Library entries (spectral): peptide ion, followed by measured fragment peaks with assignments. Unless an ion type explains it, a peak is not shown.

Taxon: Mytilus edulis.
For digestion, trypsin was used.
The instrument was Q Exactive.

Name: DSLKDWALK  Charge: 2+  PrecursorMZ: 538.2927
84.081 : 563 <immonium K-NH3>,
86.097 : 999 <immonium L/I>,
129.102 : 769 <y_1-H2O+>,
130.086 : 342 <y_1-NH3+>,
147.113 : 463 <y_1+>,
159.091 : 277 <immonium W>,
175.071 : 119 <a_2+>,
203.066 : 82 <b_2+>,
242.186 : 58 <y_2-H2O+>,
260.196 : 146 <y_2+>,
298.141 : 63 <b_3-H2O+>,
331.233 : 59 <y_3+>,
357.213 : 55 <int(LKD)>,
373.150 : 123 <int(DWA)>,
480.780 : 68 <y_8++>,
501.247 : 58 <int(KDWA)>,
517.311 : 111 <y_4+>,
559.272 : 113 <b_5+>,
614.328 : 87 <y_5-H2O+>,
632.338 : 210 <y_5+>,
760.434 : 261 <y_6+>,
816.388 : 84 <b_7+>,
873.518 : 55 <y_7+>
Est. probability: 0.99

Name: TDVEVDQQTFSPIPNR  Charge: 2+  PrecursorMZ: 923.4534
175.118 : 184 <y_1+>,
189.086 : 52 <a_2+>,
199.072 : 32 <b_2-H2O+>,
201.123 : 122 <int(VE-CO)>,
212.103 : 52 <int(PN)>,
216.098 : 110 <int(DQ-CO)>,
217.082 : 300 <b_2+>,
229.118 : 158 <int(VE)>,
244.092 : 34 <int(DQ)>,
316.149 : 295 <b_3+>,
343.160 : 37 <int(VDQ)>,
344.143 : 35 <int(DVE)>,
369.188 : 166 <y_3-NH3+>,
372.148 : 37 <int(DQQ)>,
386.214 : 999 <y_3+>,
427.183 : 64 <b_4-H2O+>,
443.209 : 29 <int(DVEV)>,
445.192 : 313 <b_4+>,
482.269 : 41 <y_4-NH3+>,
544.263 : 54 <b_5+>,
579.329 : 36 <y_5-NH3+>,
596.351 : 433 <y_5+>,
683.382 : 439 <y_6+>,
830.458 : 204 <y_7+>,
931.500 : 415 <y_8+>,
1059.556 : 260 <y_9+>,
1170.580 : 146 <y_10-NH3+>,
1171.584 : 155 <y_10-NH3+ iso1>,
1187.614 : 298 <y_10+>,
1302.635 : 568 <y_11+>,
1530.758 : 62 <y_13+>
Est. probability: 0.99

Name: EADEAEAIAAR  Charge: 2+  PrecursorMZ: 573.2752
84.045 : 214 <immonium E-H2O>,
86.097 : 460 <immonium L/I>,
88.039 : 229 <immonium D>,
102.055 : 450 <a_1+>,
158.092 : 62 <y_1-NH3+>,
173.092 : 444 <a_2+>,
175.119 : 387 <y_1+>,
183.076 : 298 <b_2-H2O+>,
185.129 : 51 <int(AI)>,
187.070 : 79 <int(AD)>,
201.086 : 259 <b_2+>,
217.081 : 87 <int(DE-CO)>,
229.130 : 69 <y_2-NH3+>,
245.076 : 496 <int(DE)>,
246.156 : 128 <y_2+>,
272.124 : 79 <int(AEA)>,
298.102 : 382 <b_3-H2O+>,
300.165 : 117 <y_3-NH3+>,
316.113 : 312 <b_3+>,
317.192 : 442 <y_3+>,
427.145 : 204 <b_4-H2O+>,
430.276 : 310 <y_4+>,
498.182 : 97 <b_5-H2O+>,
501.314 : 812 <y_5+>,
612.347 : 100 <y_6-H2O+>,
630.356 : 999 <y_6+>,
701.392 : 956 <y_7+>,
812.425 : 112 <y_8-H2O+>,
830.435 : 348 <y_8+>,
945.464 : 491 <y_9+>
Est. probability: 0.99

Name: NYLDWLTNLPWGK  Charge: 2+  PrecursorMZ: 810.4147
129.102 : 53 <y_1-H2O+>,
136.076 : 277 <immonium Y>,
147.113 : 33 <y_1+>,
159.091 : 154 <immonium W>,
186.123 : 25 <y_2-H2O+>,
201.124 : 51 <int(LD-CO)>,
204.134 : 129 <y_2+>,
215.140 : 28 <int(LT)>,
216.098 : 35 <int(TN)>,
229.119 : 20 <int(LD)>,
250.119 : 635 <a_2+>,
256.145 : 95 <int(PW-CO)>,
278.114 : 230 <b_2+>,
284.140 : 131 <int(PW)>,
302.114 : 53 <int(DW)>,
311.173 : 26 <int(LTN-H2O)>,
329.182 : 36 <int(LTN)>,
373.189 : 26 <b_3-H2O+>,
374.168 : 35 <b_3-NH3+>,
390.214 : 118 <y_3+>,
391.199 : 173 <b_3+>,
415.198 : 56 <int(LDW)>,
469.254 : 54 <y_4-H2O+>,
487.267 : 999 <y_4+>,
506.222 : 47 <b_4+>,
600.355 : 175 <y_5+>,
714.390 : 53 <y_6+>,
815.436 : 220 <y_7+>,
928.524 : 133 <y_8+>,
1114.607 : 158 <y_9+>,
1229.637 : 252 <y_10+>
Est. probability: 0.99